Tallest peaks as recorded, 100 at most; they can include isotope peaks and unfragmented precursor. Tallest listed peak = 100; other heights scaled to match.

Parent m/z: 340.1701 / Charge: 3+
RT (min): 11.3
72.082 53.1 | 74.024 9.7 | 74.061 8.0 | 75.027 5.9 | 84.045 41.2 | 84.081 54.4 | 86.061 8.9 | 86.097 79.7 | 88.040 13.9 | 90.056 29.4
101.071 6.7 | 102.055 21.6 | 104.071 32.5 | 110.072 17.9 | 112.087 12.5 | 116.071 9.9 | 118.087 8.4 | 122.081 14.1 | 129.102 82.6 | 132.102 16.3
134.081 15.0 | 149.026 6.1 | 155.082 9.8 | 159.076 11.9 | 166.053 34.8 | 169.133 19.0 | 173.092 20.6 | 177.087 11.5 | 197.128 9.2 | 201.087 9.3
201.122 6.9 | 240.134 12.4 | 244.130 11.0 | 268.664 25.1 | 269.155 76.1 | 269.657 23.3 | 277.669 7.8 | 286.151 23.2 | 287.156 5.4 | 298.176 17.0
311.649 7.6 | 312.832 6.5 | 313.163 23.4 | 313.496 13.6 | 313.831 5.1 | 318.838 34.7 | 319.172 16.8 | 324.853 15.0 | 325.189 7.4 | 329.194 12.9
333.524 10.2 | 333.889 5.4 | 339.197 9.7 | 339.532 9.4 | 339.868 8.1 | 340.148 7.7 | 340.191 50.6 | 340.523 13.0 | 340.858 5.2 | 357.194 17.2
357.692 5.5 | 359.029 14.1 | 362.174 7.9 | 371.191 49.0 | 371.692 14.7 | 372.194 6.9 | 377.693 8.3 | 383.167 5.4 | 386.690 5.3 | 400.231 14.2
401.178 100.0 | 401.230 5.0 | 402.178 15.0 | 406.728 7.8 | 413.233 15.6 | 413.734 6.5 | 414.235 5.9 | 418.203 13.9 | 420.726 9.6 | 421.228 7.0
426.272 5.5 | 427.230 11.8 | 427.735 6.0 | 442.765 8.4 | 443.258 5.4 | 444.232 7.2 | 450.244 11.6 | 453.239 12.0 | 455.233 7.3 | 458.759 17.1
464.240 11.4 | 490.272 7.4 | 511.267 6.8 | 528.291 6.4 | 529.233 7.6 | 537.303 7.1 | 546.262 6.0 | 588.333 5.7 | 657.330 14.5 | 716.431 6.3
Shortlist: {"REDQKPVM(+15.99)": "99%"}
Mods: oxidation on M8; Monoisotopic mass: 1017.4913 Da; Precursor error: -2.8 ppm; Share of listed intensity explained: 32%; Bonds covered: 6 of 7; From protein: HLA class II histocompatibility antigen gamma chain (CD74, P04233); Protein positions: 10-17; Taxon: Homo sapiens; Order not shown by the fragments: R1-E2
Assignments: y1 = 166.053, y3 = 362.174, y4 = 490.272, b2 = 286.151, b3 = 401.178, b4 = 529.233, b5 = 657.330, b6(2+) = 377.693, b7(2+) = 427.230, y2-64 = 201.122, y3-64 = 298.176, y4-64 = 426.272, b3-18 = 383.167, precursor-64(3+) = 318.838, V immonium = 72.082, E-18 immonium = 84.045, K-17 immonium = 84.081, D immonium = 88.040, Q immonium = 101.071, E immonium = 102.055, R-17 immonium = 112.087, b2 isotope = 287.156, precursor-64(3+) isotope = 319.172, b3 isotope = 402.178, b7(2+) isotope = 427.735

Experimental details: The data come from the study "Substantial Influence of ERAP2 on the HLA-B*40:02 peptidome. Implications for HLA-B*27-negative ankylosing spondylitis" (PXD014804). The sample material stems from Homo sapiens. Conditions of this sample: strain: HMy2.C1R transfected with HLA-B*40:02; material: B lymphoblastoid cells; extract: HLA class I-bound peptides (W6/32 immunoaffinity, acid elution). The peptides went into the measurement without being digested by a protease. These are HCD spectra acquired on Q Exactive.